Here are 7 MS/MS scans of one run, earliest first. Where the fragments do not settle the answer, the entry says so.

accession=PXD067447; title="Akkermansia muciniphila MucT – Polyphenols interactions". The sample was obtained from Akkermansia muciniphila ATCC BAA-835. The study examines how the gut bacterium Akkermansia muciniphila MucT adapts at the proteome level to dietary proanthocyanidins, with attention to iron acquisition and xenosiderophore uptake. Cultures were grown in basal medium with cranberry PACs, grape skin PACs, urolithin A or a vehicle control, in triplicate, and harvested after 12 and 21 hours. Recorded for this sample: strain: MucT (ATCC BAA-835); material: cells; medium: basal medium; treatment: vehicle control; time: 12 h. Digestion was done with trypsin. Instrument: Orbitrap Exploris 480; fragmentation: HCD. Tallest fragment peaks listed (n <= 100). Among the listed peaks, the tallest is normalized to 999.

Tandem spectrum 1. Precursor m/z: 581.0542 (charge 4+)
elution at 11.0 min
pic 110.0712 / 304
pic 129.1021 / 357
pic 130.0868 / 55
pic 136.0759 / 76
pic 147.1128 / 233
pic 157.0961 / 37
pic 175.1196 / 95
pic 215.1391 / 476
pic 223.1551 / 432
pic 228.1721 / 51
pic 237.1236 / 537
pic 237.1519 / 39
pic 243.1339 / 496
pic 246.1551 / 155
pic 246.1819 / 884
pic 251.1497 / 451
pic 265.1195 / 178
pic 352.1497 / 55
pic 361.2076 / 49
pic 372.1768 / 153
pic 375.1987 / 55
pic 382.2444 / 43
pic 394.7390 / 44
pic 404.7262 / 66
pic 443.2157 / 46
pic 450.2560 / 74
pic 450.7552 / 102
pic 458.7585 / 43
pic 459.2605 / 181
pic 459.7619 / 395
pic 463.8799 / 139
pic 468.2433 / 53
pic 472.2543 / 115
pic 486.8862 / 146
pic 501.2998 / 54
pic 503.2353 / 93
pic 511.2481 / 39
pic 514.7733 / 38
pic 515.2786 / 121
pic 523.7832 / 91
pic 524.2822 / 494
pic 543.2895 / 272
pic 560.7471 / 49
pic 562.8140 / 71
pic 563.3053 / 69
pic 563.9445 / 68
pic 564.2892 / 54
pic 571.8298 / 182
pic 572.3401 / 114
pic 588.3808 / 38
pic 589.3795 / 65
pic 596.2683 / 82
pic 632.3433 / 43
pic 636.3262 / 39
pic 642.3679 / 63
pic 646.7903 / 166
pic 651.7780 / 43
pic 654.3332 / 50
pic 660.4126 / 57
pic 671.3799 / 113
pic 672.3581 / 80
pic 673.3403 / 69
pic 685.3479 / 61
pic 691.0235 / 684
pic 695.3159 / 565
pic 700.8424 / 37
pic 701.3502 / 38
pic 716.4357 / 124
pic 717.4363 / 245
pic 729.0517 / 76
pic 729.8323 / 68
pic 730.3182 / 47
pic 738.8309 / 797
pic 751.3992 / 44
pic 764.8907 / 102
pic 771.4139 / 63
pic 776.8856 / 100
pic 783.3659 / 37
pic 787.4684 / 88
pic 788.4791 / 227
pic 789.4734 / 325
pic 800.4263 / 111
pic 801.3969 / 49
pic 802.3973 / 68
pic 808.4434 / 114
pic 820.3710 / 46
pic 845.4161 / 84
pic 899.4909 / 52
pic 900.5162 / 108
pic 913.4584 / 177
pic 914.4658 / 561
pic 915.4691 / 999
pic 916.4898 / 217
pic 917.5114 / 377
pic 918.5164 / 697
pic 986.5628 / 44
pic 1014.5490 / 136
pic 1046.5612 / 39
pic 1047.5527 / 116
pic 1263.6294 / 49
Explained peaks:
| m/z | ion |
|---|---|
| 110.0712 | H immonium |
| 175.1196 | y1+ |
| 223.1551 | a2+ |
| 246.1551 | y2+ |
| 251.1497 | b2+ |
| 375.1987 | y3+ |
| 404.7262 | y7++ |
| 472.2543 | y4+ |
| 543.2895 | y5+ |
| 563.9445 | y14+++ |
| 632.3433 | y11++ |
| 636.3262 | b11++ |
| 671.3799 | y6+ |
| 691.0235 | y18+++ |
| 776.8856 | y13++ |
| 808.4434 | y7+ |
| 845.4161 | y14++ |
| 916.4898 | b16-H2O++ |
Peptide matches:
- HLPGVKHC(pam)DVNIEHKAPEAR [medium]
Precursor neutral mass: 2320.188 Da

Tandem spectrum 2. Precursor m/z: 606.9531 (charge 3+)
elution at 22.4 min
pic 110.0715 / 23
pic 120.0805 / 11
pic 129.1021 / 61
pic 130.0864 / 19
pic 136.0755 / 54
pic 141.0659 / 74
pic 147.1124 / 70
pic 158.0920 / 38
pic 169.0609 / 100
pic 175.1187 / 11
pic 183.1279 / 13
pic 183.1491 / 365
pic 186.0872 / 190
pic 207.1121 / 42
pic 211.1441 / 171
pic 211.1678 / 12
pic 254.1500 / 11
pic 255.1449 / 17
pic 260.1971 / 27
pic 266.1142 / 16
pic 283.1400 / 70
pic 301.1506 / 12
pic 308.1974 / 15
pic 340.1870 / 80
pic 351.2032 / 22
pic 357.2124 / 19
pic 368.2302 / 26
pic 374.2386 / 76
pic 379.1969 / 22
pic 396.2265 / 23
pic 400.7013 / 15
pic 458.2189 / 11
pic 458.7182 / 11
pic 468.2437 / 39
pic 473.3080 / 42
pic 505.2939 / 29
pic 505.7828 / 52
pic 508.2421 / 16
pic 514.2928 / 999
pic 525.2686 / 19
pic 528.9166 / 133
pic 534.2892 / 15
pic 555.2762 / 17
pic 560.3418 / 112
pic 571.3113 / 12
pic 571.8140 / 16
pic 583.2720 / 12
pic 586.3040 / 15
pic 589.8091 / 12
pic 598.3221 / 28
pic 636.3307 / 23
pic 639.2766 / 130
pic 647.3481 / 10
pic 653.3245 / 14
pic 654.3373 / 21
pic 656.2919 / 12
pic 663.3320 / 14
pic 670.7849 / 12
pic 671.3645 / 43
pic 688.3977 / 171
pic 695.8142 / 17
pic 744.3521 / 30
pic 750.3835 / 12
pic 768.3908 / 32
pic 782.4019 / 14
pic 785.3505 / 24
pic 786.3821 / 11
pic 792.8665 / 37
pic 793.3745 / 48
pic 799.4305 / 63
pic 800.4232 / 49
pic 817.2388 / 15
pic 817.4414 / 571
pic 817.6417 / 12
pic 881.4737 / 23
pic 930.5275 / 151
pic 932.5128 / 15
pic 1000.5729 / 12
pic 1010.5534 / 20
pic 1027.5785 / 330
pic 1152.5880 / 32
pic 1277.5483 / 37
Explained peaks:
| m/z | ion |
|---|---|
| 110.0715 | H immonium |
| 129.1021 | y1-H2O+ |
| 130.0864 | y1-NH3+ |
| 136.0755 | Y immonium |
| 147.1124 | y1+ |
| 207.1121 | a2+ |
| 528.9166 | y13+++ |
| 639.2766 | y10++ |
| 695.8142 | y11++ |
| 744.3521 | y12++ |
| 750.3835 | b7-H2O+ |
| 768.3908 | b7+ |
| 785.3505 | y6+ |
| 792.8665 | y13++ |
| 793.3745 | y13++ isotope |
| 1277.5483 | y10+ |
Peptide matches:
- YAPPIPEEHDSYC(pam)VK [very low]
Precursor neutral mass: 1817.837 Da

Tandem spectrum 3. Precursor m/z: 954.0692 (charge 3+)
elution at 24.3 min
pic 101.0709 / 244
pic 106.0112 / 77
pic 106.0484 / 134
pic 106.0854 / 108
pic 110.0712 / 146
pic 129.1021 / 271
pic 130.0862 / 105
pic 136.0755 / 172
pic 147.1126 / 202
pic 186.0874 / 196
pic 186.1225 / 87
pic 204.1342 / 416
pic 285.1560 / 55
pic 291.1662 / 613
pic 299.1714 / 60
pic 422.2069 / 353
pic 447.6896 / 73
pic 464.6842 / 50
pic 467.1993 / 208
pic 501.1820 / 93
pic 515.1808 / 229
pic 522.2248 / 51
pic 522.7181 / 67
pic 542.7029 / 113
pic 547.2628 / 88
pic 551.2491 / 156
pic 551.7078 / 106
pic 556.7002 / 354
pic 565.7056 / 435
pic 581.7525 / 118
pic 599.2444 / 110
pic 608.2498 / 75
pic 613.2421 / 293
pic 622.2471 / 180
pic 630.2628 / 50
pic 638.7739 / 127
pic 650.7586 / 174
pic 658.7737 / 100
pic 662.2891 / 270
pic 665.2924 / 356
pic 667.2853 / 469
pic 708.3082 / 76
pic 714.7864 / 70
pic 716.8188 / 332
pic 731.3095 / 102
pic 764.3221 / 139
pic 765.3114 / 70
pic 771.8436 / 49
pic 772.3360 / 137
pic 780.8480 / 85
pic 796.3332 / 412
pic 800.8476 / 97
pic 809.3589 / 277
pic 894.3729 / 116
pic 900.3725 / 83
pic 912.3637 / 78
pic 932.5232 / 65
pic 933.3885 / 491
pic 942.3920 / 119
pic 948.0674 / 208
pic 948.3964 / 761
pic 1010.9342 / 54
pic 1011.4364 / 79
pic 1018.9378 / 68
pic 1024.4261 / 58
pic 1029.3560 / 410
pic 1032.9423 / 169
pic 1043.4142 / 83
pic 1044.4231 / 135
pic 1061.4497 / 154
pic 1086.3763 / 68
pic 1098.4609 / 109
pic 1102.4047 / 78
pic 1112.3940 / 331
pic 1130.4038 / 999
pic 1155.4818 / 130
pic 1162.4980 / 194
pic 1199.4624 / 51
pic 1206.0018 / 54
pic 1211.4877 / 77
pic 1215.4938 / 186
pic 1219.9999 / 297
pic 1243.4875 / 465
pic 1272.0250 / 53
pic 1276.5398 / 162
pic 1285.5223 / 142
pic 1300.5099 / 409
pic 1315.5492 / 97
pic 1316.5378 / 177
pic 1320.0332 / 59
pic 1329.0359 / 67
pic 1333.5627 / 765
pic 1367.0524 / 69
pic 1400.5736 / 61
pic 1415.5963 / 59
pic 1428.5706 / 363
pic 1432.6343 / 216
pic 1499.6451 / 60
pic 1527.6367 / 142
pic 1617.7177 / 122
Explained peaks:
| m/z | ion |
|---|---|
| 101.0709 | Q immonium |
| 110.0712 | H immonium |
| 129.1021 | y1-H2O+ |
| 130.0862 | y1-NH3+ |
| 136.0755 | Y immonium |
| 147.1126 | y1+ |
| 186.1225 | y2-H2O+ |
| 204.1342 | y2+ |
| 285.1560 | int GQV |
| 291.1662 | y3+ |
| 299.1714 | int IGQ |
| 422.2069 | y4+ |
| 464.6842 | b7++ |
| 547.2628 | b4+ |
| 551.2491 | y5+ |
| 662.2891 | b5+ |
| 665.2924 | y6+ |
| 796.3332 | y7+ |
| 948.0674 | parent-H2O+++ |
| 948.3964 | parent-NH3+++ |
| 1024.4261 | b18-NH3++ |
| 1032.9423 | b18++ |
| 1098.4609 | b19++ |
| 1155.4818 | b20++ |
| 1211.4877 | b21-NH3++ |
| 1219.9999 | b21++ |
| 1285.5223 | b22++ |
| 1320.0332 | b23-H2O++ |
| 1329.0359 | b23++ |
Peptide matches:
- RFNEDCYCT(-h2o)IGQVGNTQH(ox)MNEMSGK [very low]
Precursor neutral mass: 2859.186 Da

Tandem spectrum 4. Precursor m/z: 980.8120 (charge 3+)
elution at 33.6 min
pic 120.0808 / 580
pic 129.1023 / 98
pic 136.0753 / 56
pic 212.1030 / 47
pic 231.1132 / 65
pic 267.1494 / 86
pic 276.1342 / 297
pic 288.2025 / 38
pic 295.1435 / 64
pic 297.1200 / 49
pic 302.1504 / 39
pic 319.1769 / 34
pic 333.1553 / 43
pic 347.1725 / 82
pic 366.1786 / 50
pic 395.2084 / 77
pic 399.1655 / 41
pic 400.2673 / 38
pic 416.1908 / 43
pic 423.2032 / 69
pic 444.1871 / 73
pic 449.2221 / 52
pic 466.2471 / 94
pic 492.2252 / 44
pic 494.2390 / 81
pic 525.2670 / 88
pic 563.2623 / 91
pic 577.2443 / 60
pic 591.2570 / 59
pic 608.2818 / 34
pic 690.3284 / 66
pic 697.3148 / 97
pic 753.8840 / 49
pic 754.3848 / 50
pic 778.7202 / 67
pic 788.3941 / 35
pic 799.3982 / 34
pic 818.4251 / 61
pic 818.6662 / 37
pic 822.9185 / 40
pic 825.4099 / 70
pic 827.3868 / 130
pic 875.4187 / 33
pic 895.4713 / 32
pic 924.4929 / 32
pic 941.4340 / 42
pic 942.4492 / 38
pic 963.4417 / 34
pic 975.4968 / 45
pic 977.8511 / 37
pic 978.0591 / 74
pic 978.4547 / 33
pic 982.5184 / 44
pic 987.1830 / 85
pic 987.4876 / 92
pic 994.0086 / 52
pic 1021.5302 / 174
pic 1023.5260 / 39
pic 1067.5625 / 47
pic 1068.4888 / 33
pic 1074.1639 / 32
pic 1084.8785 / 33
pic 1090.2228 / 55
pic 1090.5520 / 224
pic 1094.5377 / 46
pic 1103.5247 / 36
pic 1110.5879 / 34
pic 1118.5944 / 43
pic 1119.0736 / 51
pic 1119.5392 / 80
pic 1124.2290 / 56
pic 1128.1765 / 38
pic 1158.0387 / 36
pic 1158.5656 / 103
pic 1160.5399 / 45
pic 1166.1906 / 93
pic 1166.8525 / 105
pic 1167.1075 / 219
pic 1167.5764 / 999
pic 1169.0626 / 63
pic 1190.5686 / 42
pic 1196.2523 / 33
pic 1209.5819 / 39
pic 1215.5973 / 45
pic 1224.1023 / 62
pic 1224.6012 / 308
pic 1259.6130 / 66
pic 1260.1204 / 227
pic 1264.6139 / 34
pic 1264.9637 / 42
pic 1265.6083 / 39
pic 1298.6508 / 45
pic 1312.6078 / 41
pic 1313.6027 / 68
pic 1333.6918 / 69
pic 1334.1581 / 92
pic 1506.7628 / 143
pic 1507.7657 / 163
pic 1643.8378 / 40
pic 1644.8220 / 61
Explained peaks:
| m/z | ion |
|---|---|
| 120.0808 | F immonium |
| 129.1023 | y1-H2O+ |
| 136.0753 | Y immonium |
| 276.1342 | b3+ |
| 333.1553 | int FAN |
| 366.1786 | int AFF |
| 395.2084 | a4+ |
| 423.2032 | b4+ |
| 466.2471 | a5+ |
| 494.2390 | b5+ |
| 525.2670 | y4+ |
| 577.2443 | int PCFTQ |
| 591.2570 | b6-NH3+ |
| 608.2818 | b6+ |
| 690.3284 | int PCFTQI |
| 697.3148 | y6+ |
| 753.8840 | y13++ |
| 754.3848 | y13++ isotope |
| 825.4099 | y7+ |
| 1021.5302 | y9+ |
| 1158.5656 | y20-NH3++ |
| 1224.1023 | y21++ |
| 1259.6130 | y22++ |
| 1506.7628 | y13+ |
| 1507.7657 | y13+ isotope |
Peptide matches:
- GAFFANPCFTQIHPTC(pam)IPVKGDYQSK [very low]
Precursor neutral mass: 2939.414 Da

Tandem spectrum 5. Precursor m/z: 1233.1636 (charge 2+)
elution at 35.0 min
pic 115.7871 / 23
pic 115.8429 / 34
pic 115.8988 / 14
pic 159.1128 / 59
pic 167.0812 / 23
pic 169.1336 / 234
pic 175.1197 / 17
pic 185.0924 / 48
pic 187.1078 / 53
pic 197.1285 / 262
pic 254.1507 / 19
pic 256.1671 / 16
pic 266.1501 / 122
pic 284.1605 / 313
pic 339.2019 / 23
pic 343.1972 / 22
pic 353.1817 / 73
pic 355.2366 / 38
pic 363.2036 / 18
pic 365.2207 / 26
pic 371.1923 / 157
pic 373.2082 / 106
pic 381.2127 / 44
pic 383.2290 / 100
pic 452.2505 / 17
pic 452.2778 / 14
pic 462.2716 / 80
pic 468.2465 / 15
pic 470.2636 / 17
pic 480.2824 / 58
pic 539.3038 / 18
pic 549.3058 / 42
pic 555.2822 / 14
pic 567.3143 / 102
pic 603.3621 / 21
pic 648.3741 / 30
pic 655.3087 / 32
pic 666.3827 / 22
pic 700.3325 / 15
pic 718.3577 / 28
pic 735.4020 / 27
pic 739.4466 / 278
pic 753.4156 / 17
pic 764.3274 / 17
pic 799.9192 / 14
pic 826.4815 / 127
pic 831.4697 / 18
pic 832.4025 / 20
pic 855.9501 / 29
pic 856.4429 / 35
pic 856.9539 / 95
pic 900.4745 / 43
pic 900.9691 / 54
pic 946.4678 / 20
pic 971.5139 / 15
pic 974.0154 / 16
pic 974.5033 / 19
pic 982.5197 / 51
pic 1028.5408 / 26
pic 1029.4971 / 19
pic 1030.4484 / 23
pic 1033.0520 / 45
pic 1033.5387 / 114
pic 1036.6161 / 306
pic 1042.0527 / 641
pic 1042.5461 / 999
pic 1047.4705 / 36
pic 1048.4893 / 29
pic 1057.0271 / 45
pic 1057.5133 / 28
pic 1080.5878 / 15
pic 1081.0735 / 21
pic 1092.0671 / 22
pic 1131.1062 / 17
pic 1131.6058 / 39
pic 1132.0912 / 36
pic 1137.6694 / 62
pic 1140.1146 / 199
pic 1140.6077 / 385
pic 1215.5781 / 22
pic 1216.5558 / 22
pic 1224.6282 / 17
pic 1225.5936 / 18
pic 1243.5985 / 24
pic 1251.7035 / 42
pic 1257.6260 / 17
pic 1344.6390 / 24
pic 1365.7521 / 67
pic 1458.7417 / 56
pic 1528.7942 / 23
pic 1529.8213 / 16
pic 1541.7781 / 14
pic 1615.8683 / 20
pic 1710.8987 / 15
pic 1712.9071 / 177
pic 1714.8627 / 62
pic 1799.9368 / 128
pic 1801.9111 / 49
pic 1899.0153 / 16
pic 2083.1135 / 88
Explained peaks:
| m/z | ion |
|---|---|
| 159.1128 | a2+ |
| 167.0812 | int PS-H2O |
| 169.1336 | int VP-CO |
| 185.0924 | int PS |
| 187.1078 | b2+ |
| 197.1285 | int VP |
| 254.1507 | int PGV |
| 256.1671 | a3+ |
| 266.1501 | b3-H2O+ |
| 284.1605 | b3+ |
| 355.2366 | a4+ |
| 365.2207 | b4-H2O+ |
| 371.1923 | int PSVS |
| 373.2082 | y4+ |
| 381.2127 | int PVPS |
| 383.2290 | b4+ |
| 462.2716 | b5-H2O+ |
| 468.2465 | int PSVSP |
| 480.2824 | b5+ |
| 549.3058 | b6-H2O+ |
| 555.2822 | int PSVSPS |
| 567.3143 | b6+ |
| 648.3741 | b7-H2O+ |
| 666.3827 | b7+ |
| 735.4020 | b8-H2O+ |
| 739.4466 | y7+ |
| 753.4156 | b8+ |
| 799.9192 | y15-NH3++ |
| 826.4815 | y8+ |
| 856.9539 | y16++ |
| 900.4745 | y17++ |
| 900.9691 | y17++ isotope |
| 1033.0520 | y20-H2O++ |
| 1033.5387 | y20-NH3++ |
| 1036.6161 | y10+ |
| 1042.0527 | y20++ |
| 1042.5461 | y20++ isotope |
| 1131.1062 | y22-H2O++ |
| 1131.6058 | y22-NH3++ |
| 1137.6694 | y11+ |
| 1140.1146 | y22++ |
| 1140.6077 | y22++ isotope |
| 1224.6282 | parent-NH3++ |
| 1251.7035 | y12+ |
| 1365.7521 | y13+ |
| 1615.8683 | y15+ |
| 1712.9071 | y16+ |
| 1799.9368 | y17+ |
| 1899.0153 | y18+ |
| 2083.1135 | y20+ |
Peptide matches:
- SVPVPSVSPSYNNTPLSPRIPGVT [high]
Chemical formula: C110H177N29O35 | From protein: Polysaccharide deacetylase (Amuc_1500, B2UL49) | Precursor neutral mass: 2464.313 Da

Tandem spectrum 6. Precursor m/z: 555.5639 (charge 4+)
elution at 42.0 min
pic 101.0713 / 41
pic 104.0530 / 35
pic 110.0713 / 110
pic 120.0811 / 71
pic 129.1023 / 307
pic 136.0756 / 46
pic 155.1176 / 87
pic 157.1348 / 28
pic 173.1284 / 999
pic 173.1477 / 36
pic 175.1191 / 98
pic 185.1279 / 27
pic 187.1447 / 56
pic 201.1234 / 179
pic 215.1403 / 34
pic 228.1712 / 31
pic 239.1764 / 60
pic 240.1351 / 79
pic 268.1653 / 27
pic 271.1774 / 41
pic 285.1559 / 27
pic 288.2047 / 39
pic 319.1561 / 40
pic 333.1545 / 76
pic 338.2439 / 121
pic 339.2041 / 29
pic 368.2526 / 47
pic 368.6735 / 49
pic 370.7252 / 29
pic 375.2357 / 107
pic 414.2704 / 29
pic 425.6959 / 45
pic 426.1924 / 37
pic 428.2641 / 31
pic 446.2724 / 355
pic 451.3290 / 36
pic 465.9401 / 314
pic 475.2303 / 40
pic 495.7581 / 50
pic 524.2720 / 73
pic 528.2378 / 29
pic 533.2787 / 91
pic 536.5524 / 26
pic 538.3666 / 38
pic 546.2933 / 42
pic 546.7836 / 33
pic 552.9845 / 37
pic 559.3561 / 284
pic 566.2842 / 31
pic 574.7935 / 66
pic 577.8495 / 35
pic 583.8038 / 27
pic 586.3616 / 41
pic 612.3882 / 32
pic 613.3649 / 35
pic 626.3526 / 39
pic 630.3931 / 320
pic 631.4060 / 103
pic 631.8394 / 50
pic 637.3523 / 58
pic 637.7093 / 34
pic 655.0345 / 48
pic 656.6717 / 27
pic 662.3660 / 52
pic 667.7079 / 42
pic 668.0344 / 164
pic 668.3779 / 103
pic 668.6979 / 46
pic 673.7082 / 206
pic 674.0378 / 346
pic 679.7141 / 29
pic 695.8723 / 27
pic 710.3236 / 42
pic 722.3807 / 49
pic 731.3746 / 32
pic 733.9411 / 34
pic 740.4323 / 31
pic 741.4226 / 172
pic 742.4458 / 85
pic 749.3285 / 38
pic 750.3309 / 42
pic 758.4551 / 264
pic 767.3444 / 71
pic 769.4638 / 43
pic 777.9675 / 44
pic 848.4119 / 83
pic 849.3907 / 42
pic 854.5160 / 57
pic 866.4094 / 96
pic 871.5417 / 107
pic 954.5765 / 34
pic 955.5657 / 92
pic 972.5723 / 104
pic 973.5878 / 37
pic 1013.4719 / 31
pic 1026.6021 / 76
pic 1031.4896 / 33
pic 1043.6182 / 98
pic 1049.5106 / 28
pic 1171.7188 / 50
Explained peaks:
| m/z | ion |
|---|---|
| 101.0713 | Q immonium |
| 110.0713 | H immonium |
| 157.1348 | int AL-CO |
| 173.1284 | a2+ |
| 175.1191 | y1+ |
| 185.1279 | int AL |
| 187.1447 | int TL-CO |
| 201.1234 | b2+ |
| 215.1403 | int TL |
| 228.1712 | int VK |
| 240.1351 | b3-H2O+ |
| 271.1774 | y2-NH3+ |
| 285.1559 | int ANV |
| 288.2047 | y2+ |
| 333.1545 | b7++ |
| 368.6735 | b8++ |
| 370.7252 | y7-H2O++ |
| 375.2357 | y3+ |
| 414.2704 | int KATL |
| 425.6959 | b9++ |
| 428.2641 | y4-H2O+ |
| 446.2724 | y4+ |
| 475.2303 | b10++ |
| 528.2378 | b6+ |
| 559.3561 | y5+ |
| 577.8495 | y11-NH3++ |
| 586.3616 | y11++ |
| 612.3882 | y6-H2O+ |
| 613.3649 | y6-NH3+ |
| 630.3931 | y6+ |
| 673.7082 | y20+++ |
| 674.0378 | y20+++ isotope |
| 722.3807 | b15-H2O++ |
| 733.9411 | y14-NH3++ |
| 740.4323 | y7-H2O+ |
| 741.4226 | y7-NH3+ |
| 742.4458 | y14++ |
| 758.4551 | y7+ |
| 769.4638 | y15-NH3++ |
| 777.9675 | y15++ |
| 854.5160 | y8-NH3+ |
| 871.5417 | y8+ |
| 954.5765 | y9-H2O+ |
| 955.5657 | y9-NH3+ |
| 972.5723 | y9+ |
| 1026.6021 | y10-NH3+ |
| 1031.4896 | b11-NH3+ |
| 1043.6182 | y10+ |
| 1171.7188 | y11+ |
Peptide matches:
- SLGS(-h2o)SNHANVVKATLQALASLR [low]
- SLGSS(-h2o)NHANVVKATLQALASLR [low]
Precursor neutral mass: 2218.226 Da

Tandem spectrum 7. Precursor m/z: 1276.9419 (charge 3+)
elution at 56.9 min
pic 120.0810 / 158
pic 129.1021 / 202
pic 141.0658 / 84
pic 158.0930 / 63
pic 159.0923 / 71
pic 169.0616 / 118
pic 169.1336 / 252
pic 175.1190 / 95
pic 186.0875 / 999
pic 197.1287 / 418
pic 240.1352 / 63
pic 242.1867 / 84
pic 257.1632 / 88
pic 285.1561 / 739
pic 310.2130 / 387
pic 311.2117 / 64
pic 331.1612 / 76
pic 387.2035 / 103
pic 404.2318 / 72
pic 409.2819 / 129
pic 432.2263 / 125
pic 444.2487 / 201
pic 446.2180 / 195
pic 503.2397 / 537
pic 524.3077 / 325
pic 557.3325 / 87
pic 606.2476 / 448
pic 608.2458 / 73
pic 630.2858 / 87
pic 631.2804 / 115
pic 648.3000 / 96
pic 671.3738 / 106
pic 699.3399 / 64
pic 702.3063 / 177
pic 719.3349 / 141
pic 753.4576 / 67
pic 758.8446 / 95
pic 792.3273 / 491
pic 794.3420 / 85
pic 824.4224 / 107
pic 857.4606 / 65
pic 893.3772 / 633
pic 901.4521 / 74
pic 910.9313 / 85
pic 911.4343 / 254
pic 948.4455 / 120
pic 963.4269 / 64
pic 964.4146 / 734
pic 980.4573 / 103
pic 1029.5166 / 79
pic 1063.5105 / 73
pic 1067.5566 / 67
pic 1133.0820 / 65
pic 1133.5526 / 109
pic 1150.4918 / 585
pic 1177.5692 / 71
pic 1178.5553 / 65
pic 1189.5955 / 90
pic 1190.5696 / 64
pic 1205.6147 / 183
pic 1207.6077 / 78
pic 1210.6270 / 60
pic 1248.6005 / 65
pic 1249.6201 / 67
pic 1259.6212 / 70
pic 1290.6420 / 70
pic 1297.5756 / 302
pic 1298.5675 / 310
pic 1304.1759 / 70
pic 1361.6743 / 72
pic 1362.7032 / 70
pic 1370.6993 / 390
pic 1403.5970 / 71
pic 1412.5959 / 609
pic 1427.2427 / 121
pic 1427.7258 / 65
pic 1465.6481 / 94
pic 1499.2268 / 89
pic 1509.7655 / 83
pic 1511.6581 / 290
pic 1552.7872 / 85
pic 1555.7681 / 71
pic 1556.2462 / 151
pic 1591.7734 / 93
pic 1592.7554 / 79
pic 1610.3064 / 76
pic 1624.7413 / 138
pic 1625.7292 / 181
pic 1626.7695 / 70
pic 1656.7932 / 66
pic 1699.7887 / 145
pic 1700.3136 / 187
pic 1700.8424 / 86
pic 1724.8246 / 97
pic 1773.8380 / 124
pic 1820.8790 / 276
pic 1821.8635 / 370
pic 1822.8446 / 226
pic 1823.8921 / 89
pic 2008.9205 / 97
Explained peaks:
| m/z | ion |
|---|---|
| 120.0810 | F immonium |
| 158.0930 | a2+ |
| 159.0923 | W immonium |
| 169.0616 | b2-NH3+ |
| 169.1336 | int PV-CO |
| 175.1190 | y1+ |
| 186.0875 | b2+ |
| 197.1287 | int PV |
| 242.1867 | int LK |
| 257.1632 | a3+ |
| 285.1561 | b3+ |
| 310.2130 | int IPV |
| 331.1612 | int KSD |
| 404.2318 | a4+ |
| 409.2819 | int PVLV |
| 432.2263 | b4+ |
| 444.2487 | int LKSD |
| 446.2180 | y3+ |
| 503.2397 | y4+ |
| 524.3077 | int PVLVD |
| 606.2476 | y5+ |
| 630.2858 | b6-H2O+ |
| 631.2804 | b6-NH3+ |
| 648.3000 | b6+ |
| 671.3738 | int PVLVDF |
| 702.3063 | b7-NH3+ |
| 719.3349 | b7+ |
| 792.3273 | y6+ |
| 893.3772 | y7+ |
| 910.9313 | y15++ |
| 948.4455 | b17++ |
| 963.4269 | b9-NH3+ |
| 964.4146 | y8+ |
| 980.4573 | b9+ |
| 1150.4918 | y9+ |
| 1297.5756 | y10+ |
| 1412.5959 | y11+ |
| 1511.6581 | y12+ |
| 1624.7413 | y13+ |
| 1820.8790 | y15+ |
Peptide matches:
- ANVFSEANFEDEVLKSDIPVLVDFWATWCGPC(pam)R [medium]
Precursor neutral mass: 3827.804 Da